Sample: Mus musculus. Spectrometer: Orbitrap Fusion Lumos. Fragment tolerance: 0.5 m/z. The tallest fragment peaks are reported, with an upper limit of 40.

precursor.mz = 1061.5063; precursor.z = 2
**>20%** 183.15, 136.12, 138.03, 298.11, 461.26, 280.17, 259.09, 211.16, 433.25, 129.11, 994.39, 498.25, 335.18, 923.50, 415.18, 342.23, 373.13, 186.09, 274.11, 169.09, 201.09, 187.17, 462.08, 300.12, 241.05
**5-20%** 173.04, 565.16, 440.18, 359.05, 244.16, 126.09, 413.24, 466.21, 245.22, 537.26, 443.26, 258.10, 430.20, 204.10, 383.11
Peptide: none found
Observed mass: 2120.998 Da